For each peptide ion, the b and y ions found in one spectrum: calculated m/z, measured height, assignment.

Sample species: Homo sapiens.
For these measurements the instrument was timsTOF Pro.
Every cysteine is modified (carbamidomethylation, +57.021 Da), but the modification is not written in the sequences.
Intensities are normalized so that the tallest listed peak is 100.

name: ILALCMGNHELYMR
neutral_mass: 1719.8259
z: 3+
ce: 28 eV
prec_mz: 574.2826
mz_array: [227.175, 306.159, 424.708, 469.223, 481.729, 510.240, 575.760, 582.307, 655.776, 702.368, 711.349, 712.318, 747.836, 804.378, 848.408, 962.451, 1019.473, 1150.513, 1310.544]
intensity_array: [11, 30, 64, 36, 18, 29, 18, 34, 29, 24, 29, 20, 100, 29, 16, 4, 63, 74, 14]
ion: ["b2+", "y2+", "y6++", "y3+", "y7++", "y8++", "y9++", "y4+", "y10++", "b6+", "y5+", "y11++", "y12++", "y13++", "y6+", "y7+", "y8+", "y9+", "y10+"]

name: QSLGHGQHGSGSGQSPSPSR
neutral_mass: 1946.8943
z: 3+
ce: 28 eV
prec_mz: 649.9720
mz_array: [359.204, 423.204, 451.720, 543.289, 567.258, 580.284, 595.768, 620.787, 630.321, 708.342, 713.327, 758.379, 781.856, 810.367, 815.401, 845.401, 866.909, 910.425, 959.454, 1046.486, 1103.508]
intensity_array: [61, 53, 100, 66, 64, 37, 57, 37, 52, 53, 50, 45, 9, 36, 32, 20, 48, 92, 20, 58, 48]
ion: ["y3+", "b8++", "y9++", "y5+", "b12++", "b6+", "b13++", "y13++", "y6+", "b7+", "y15++", "y7+", "y16++", "y17++", "y8+", "b8+", "y18++", "y19++", "y10+", "y11+", "y12+"]

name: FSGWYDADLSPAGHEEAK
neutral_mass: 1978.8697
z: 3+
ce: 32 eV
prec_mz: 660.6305
mz_array: [419.706, 463.222, 476.235, 478.208, 519.764, 612.796, 613.294, 641.272, 670.310, 670.315, 741.353, 751.842, 756.299, 827.336, 838.405, 844.881, 873.392, 916.908, 917.389, 925.437, 942.363, 1038.521, 1055.447, 1153.548, 1224.585, 1339.612, 1502.676, 1504.649]
intensity_array: [77, 41, 42, 54, 20, 34, 70, 9, 49, 42, 8, 27, 16, 41, 100, 7, 51, 65, 45, 14, 20, 27, 8, 60, 16, 41, 16, 26]
ion: ["y8++", "y9++", "y4+", "b4+", "y10++", "y12++", "y5+", "b5+", "y13++", "y6+", "y7+", "y14++", "b6+", "b7+", "y8+", "y15++", "y16++", "y17++", "b17++", "y9+", "b8+", "y10+", "b9+", "y11+", "y12+", "y13+", "y14+", "b14+"]